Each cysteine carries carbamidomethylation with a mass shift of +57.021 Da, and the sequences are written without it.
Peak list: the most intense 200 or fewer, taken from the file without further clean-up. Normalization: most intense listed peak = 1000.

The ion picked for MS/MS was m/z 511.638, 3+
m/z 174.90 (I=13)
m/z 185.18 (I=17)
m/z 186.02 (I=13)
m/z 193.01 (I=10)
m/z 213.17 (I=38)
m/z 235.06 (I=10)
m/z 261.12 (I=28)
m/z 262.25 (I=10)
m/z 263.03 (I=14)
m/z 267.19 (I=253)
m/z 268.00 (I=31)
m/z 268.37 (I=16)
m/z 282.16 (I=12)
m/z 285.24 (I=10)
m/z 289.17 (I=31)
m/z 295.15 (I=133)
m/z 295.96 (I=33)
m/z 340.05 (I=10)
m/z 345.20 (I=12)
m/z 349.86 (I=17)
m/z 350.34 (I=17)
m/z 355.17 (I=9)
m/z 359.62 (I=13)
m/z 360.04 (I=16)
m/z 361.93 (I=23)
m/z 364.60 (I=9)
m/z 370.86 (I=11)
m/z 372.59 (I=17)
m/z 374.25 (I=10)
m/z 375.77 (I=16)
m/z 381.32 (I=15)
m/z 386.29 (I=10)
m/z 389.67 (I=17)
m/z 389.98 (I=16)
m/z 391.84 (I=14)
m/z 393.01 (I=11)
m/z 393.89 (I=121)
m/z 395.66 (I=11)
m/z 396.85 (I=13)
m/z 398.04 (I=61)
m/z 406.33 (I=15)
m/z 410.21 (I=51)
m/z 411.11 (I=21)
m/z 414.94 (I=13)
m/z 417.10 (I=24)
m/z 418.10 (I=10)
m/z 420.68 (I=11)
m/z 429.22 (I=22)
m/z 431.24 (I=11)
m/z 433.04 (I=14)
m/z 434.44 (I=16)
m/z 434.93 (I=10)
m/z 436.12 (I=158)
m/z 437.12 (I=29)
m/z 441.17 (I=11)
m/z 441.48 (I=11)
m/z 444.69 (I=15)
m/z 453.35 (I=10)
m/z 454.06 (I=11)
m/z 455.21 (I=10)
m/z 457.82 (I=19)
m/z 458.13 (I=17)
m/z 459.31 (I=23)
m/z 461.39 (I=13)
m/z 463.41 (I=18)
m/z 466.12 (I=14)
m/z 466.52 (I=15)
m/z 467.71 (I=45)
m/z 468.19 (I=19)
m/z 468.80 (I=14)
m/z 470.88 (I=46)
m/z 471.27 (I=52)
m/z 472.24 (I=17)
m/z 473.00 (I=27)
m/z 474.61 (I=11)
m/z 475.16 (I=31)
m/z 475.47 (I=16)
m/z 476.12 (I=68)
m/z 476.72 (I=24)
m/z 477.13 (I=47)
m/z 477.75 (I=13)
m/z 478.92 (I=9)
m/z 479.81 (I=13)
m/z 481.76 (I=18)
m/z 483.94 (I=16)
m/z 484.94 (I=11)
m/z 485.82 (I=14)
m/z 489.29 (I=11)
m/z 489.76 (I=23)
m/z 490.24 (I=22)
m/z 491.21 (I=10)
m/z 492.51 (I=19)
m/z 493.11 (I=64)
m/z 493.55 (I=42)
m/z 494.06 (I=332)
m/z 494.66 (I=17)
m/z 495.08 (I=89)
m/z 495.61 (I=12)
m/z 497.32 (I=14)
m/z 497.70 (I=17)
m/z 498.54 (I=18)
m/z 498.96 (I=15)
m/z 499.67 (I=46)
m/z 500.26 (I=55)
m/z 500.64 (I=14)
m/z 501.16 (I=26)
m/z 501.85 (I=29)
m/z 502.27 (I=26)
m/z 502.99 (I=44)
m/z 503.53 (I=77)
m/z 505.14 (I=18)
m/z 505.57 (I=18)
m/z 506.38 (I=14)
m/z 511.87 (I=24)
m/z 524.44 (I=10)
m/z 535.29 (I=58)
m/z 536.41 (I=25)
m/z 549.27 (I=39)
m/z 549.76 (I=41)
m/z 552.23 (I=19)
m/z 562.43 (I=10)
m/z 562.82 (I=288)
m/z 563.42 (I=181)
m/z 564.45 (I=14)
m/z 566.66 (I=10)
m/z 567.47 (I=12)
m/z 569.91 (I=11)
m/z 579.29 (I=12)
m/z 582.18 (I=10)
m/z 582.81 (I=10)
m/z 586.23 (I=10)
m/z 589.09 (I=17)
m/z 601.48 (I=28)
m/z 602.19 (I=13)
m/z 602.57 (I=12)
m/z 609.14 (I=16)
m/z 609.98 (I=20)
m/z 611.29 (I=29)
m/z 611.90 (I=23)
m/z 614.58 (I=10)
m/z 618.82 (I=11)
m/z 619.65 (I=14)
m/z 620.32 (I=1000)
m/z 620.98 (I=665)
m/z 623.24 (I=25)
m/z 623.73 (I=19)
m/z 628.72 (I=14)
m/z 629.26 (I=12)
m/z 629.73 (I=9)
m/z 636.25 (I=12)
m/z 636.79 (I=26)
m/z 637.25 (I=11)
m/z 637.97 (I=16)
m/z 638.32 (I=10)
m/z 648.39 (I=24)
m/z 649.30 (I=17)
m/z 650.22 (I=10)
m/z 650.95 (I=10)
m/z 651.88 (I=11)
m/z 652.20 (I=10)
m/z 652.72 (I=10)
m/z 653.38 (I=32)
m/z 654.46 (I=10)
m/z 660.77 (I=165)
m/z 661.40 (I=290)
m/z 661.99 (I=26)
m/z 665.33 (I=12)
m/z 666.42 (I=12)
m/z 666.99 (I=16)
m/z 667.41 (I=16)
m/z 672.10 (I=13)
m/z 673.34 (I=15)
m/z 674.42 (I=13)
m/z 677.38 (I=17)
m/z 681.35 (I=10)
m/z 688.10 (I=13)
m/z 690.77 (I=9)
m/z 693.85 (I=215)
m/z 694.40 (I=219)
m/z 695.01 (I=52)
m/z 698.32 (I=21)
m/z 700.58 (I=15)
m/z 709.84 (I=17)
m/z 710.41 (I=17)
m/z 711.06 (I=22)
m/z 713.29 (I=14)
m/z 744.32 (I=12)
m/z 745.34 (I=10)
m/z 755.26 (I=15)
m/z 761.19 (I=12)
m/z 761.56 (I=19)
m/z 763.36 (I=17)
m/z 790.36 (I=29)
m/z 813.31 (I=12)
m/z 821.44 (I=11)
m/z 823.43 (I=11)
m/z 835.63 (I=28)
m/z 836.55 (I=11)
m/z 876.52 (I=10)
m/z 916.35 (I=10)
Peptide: IVGKPGILGYVFGGR (90%)
PTMs: none
Calculated monoisotopic mass: 1531.8875 Da
Intensity explained: 6%
Bonds covered: 4 of 14
Measured neutral mass: 1531.892 Da
Annotation:
b2: 213.17
b4: 398.04
y4: 436.12
y4 13C: 437.12
y13++: 660.77
y6: 698.32

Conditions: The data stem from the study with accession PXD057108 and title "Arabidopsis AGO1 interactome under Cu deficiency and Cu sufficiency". The analysed material came from Arabidopsis thaliana. Sample conditions: strain: Col-0; material: seedlings; time: 12 days growth; extract: Strep-Tactin affinity purification of TST-AGO1 complexes. Protease used: trypsin. How were the spectra acquired? On Orbitrap Fusion, using CID. Expect fragment mass errors of up to 0.5 m/z.